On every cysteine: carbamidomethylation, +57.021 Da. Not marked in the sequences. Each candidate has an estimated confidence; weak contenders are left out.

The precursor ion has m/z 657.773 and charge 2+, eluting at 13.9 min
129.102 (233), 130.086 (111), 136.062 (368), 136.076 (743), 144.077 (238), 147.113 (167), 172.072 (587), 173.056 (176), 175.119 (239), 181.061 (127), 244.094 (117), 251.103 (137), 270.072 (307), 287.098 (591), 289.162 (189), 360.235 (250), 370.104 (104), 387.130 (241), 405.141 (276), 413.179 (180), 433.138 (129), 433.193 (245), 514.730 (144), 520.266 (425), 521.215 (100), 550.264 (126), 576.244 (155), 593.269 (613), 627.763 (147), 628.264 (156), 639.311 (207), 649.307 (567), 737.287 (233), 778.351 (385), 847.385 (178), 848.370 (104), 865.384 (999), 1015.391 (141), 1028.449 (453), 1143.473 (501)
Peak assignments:
| m/z | ion |
|---|---|
| 865.384 | y(7) |
| 136.076 | imm(Y) |
| 287.098 | b(2) |
| 172.072 | b(1) |
| 649.307 | y(5) |
| 1143.473 | y(9) |
| 1028.449 | y(8) |
| 520.266 | y(4) |
| 778.351 | y(6) |
| 270.072 | b(2)-NH3 |
| 360.235 | y(3) |
| 433.193 | y(7) 2+ |
| 144.077 | a(1) |
| 129.102 | y(1)-H2O |
| 147.113 | y(1) |
| 514.730 | y(8) 2+ |
| 251.103 | int. YS |
| 433.138 | b(3)-NH3 |
| 130.086 | y(1)-NH3 |
Call: (carb)-QDYSEECGRK
Certainty: high
Elemental formula: C51H79N17O22S
Theoretical neutral mass: 1313.5306 Da
Matched intensity: 63%
Bonds covered: 8 of 9
Protein: Phostensin (PPP1R18, Q6NYC8)
Neutral mass: 1313.531 Da
Stretches of unproven order: G8-R9

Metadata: Origin (species): Homo sapiens. Sample details: clinical group: histologically normal; time: adult; material: monocytes; extract: basic reversed-phase peptide fractionation; method: basic reversed-phase fractionation, LTQ Orbitrap Elite; fraction: 18. The proteins were cleaved with trypsin. Fragmentation technique: HCD.